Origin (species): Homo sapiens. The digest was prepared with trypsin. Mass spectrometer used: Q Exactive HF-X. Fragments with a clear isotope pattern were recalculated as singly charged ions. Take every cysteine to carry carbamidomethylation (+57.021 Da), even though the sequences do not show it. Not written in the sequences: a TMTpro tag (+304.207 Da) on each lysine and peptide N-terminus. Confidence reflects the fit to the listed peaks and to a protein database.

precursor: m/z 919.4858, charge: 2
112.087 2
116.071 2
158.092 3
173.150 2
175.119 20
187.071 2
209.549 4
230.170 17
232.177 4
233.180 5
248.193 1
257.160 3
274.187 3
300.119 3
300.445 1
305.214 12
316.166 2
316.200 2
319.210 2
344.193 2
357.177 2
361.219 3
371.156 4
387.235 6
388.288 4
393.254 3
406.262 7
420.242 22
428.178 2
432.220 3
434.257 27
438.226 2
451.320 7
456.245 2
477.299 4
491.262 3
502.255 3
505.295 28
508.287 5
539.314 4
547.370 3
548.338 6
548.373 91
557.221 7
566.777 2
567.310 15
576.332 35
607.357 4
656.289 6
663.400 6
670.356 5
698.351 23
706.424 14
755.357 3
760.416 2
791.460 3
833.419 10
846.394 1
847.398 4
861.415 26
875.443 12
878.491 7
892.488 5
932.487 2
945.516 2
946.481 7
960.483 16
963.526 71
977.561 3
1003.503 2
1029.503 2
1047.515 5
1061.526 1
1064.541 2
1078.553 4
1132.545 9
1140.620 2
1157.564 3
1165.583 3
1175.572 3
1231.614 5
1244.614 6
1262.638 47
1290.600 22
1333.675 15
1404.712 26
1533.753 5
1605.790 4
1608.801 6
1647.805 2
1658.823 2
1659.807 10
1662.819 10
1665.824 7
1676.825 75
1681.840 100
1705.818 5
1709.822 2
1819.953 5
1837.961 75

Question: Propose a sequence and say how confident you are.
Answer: EAAPSDAGEVVFSVR
Posterior probability: 99%

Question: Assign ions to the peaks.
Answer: prec = 1837.961, y9 = 963.526, y12 = 1262.638, b3 = 576.332, b2 = 505.295, b1 = 434.257, y14 = 1404.712, y1 = 175.119, y13 = 1333.675, y6 = 706.424, intact tag = 305.214, b6 = 875.443, b9 = 1132.545, b7 = 946.481, internal PSDAGE = 557.221, a1 = 406.262, a3 = 548.338, b10 = 1231.614, y8 = 892.488, y4 = 508.287, a2 = 477.299, y5 = 607.357, y10 = 1078.553, internal APSD = 371.156, y3 = 361.219, y2 = 274.187, y1-NH3 = 158.092, y11 = 1165.583, y4-NH3 = 491.262, y2-NH3 = 257.160, internal PSD = 300.119, internal AGEV = 357.177, internal PSDAG = 428.178, y3-NH3 = 344.193, b8 = 1003.503, imm. R-NH3 = 112.087, y9-H2O = 945.516, b5 = 760.416, y10-NH3 = 1061.526

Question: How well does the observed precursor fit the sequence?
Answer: With a calculated m/z of 919.4844, the error comes to +1.5 ppm.